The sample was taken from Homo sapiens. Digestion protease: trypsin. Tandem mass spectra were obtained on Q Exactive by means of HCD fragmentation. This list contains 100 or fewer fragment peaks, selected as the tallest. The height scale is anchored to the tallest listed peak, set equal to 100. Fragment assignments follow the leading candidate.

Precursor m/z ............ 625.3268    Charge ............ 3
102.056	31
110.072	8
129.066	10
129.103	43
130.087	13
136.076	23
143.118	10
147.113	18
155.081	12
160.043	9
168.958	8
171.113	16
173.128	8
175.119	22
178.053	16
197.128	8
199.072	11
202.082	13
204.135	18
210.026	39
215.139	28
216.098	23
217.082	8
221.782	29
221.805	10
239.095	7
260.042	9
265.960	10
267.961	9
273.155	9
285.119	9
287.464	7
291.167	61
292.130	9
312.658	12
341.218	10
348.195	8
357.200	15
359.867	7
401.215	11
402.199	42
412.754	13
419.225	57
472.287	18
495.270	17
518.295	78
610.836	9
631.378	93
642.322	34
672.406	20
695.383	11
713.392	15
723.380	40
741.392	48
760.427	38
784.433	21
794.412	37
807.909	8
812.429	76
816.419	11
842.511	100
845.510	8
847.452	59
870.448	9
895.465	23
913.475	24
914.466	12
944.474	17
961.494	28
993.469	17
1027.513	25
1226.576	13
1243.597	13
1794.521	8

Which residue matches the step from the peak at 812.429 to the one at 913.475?
Observed difference: 101.046. Matching residue: threonine (T). Residue mass: 101.048.

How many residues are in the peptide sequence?
Its length is 17 residues.

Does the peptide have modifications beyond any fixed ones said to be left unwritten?
Modifications to report: none.

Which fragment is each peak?
| m/z | ion |
|---|---|
| 147.113 | y1 |
| 204.135 | y2 |
| 291.167 | y3 |
| 419.225 | y4 |
| 518.295 | y5 |
| 631.378 | y6 |
| 760.427 | y7 |
| 847.452 | y8 |
| 961.494 | y9 |
| 816.419 | y15 2+ |
| 642.322 | b5 |
| 741.392 | b6 |
| 812.429 | b7 |
| 913.475 | b8 |
| 1027.513 | b9 |
| 1243.597 | b11 |
| 129.103 | y1-H2O |
| 130.087 | y1-NH3 |
| 273.155 | y3-H2O |
| 401.215 | y4-H2O |
| 402.199 | y4-NH3 |
| 944.474 | y9-NH3 |
| 807.909 | y15-NH3 2+ |
| 495.270 | b4-H2O |
| 312.658 | b5-H2O 2+ |
| 723.380 | b6-H2O |
| 794.412 | b7-H2O |
| 895.465 | b8-H2O |
| 1226.576 | b11-NH3 |
| 102.056 | a1 |
| 215.139 | a2 |
| 713.392 | a6 |
| 784.433 | a7 |
| 143.118 | internal-VA-CO |
| 171.113 | internal-VA |
| 199.072 | internal-SE-H2O |
| 202.082 | internal-NS |
| 216.098 | internal-TN |
| 217.082 | internal-SE |
| 341.218 | internal-LVQ |

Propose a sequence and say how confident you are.
ELNREVATNSELVQSGK (prob. 99%)

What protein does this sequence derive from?
Keratin, type I cytoskeletal 14 (KRT14, P02533), residues 312 to 328 (shared; other genes: 1).

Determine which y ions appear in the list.
y1, y2, y3, y4, y5, y6, y7, y8, y9 and y15.

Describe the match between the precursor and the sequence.
The expected m/z is 625.3253, making the error +2.4 ppm.